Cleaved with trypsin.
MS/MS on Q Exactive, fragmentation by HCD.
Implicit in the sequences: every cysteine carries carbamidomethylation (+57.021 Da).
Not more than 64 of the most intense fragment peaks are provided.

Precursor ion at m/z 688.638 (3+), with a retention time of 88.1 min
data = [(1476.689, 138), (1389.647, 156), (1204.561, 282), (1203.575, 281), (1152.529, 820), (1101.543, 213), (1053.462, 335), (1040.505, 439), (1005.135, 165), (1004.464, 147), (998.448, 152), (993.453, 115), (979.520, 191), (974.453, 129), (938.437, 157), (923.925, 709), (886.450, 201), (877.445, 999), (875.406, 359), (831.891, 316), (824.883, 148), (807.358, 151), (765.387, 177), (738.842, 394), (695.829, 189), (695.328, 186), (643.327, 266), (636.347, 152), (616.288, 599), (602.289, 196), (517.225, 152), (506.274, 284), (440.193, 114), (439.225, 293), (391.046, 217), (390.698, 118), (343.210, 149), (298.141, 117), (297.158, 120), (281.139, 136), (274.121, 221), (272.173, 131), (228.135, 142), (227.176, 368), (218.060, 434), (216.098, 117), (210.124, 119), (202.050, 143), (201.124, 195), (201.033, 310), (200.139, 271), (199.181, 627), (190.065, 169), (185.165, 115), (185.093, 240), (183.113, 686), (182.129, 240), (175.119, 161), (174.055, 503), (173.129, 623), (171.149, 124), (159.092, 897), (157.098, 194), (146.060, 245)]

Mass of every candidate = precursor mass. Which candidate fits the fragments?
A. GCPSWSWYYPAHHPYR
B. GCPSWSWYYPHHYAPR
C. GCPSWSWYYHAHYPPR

The answer is B, GCPSWSWYYPHHYAPR. Matched b and y ions by option: 15 for A, 19 for B and 15 for C.

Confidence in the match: 99%
Fragment matches: 175.12 is y1+; 272.17 is y2+; 343.21 is y3+; 506.27 is y4+; 643.33 is y5+; 390.70 is y6++; 877.45 is y7+; 439.23 is y7++; 1040.51 is y8+; 1203.58 is y9+; 602.29 is y9++; 1389.65 is y10+; 695.33 is y10++; 1476.69 is y11+; 738.84 is y11++; 831.89 is y12++; 875.41 is y13++; 923.93 is y14++; 616.29 is y14+++; 218.06 is b2+; 190.07 is a2+; 159.09 is imm. W; 695.83 is y10++ M+1